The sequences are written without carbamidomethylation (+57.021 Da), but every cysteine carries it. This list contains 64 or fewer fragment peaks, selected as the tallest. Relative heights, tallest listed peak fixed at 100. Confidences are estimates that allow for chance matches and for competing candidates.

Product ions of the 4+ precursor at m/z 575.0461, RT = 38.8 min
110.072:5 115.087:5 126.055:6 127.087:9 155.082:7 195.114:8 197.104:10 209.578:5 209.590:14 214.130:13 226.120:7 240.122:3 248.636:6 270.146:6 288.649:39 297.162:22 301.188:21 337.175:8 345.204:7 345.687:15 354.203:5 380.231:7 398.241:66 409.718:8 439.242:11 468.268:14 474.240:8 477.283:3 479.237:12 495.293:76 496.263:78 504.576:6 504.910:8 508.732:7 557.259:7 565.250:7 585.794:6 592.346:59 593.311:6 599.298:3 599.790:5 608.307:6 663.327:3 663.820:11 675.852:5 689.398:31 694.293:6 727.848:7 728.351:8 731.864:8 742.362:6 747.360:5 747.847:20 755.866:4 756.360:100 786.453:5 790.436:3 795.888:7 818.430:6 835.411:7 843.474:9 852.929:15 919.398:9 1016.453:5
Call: GRPQGPPQQ[Deamidated]GGHQQGPPPPPPGK
Reliability: 95%
Not ruled out: none close
Modified residues: deamidation on Q9; Molecular formula: C100H153N33O30; Calculated mass: 2296.1461 Da; Explained intensity: 87%; Bond coverage: 16 of 22
Ions assigned:
301.19	y3
398.24	y4
495.29	y5
592.35	y6
689.40	y7
345.20	y7++
786.45	y8
843.47	y9
675.85	y14++
852.93	y17++
214.13	b2
439.24	b4
496.26	b5
248.64	b5++
593.31	b6
297.16	b6++
345.69	b7++
818.43	b8
409.72	b8++
474.24	b9++
599.79	b12++
663.82	b13++
727.85	b14++
756.36	b15++
504.58	b15+++
380.23	y4-H2O
731.86	y15-NH3++
197.10	b2-NH3
479.24	b5-NH3
240.12	b5-NH3++
288.65	b6-NH3++
337.18	b7-NH3++
747.36	b15-H2O++
747.85	b15-NH3++
795.89	b16-H2O++
468.27	a5
790.44	a8
127.09	internal GP-CO
155.08	internal GP
195.11	internal PP
226.12	internal PQ
110.07	H immonium
504.91	b15+++ isotope
728.35	b14++ isotope

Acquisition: The biological source of the sample is Homo sapiens. Sample details: material: stimulated saliva; extract: LysC and trypsin digest; method: nano-LC C18 reversed phase, Q Exactive HF, top12 DDA HCD. The peptides result from digestion with trypsin. Fragmentation: HCD.